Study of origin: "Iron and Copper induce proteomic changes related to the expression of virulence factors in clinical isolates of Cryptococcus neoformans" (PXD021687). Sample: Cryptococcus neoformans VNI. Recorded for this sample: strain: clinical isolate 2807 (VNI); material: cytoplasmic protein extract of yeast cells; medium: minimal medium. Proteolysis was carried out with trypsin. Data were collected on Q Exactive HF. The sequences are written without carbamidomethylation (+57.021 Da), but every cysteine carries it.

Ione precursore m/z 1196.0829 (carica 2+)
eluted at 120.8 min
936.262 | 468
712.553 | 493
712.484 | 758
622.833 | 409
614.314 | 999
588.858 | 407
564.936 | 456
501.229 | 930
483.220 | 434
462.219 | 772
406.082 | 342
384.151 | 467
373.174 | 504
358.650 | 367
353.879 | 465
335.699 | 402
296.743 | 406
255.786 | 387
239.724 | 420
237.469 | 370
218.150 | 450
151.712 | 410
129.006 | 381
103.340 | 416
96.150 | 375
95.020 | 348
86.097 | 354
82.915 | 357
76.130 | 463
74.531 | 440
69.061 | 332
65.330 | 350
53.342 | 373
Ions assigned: 218.15 y2 +AK | 462.22 y4 +DE | 373.17 b4 | 501.23 b6 +GA | 614.31 b7 +L | 483.22 b6-H2O | 86.10 imm L/I
Call: GDVTGALSTILTDPPYGDGVDEAK
ID confidence: tentative
Other possibilities: none
Measured neutral mass: 2390.151 Da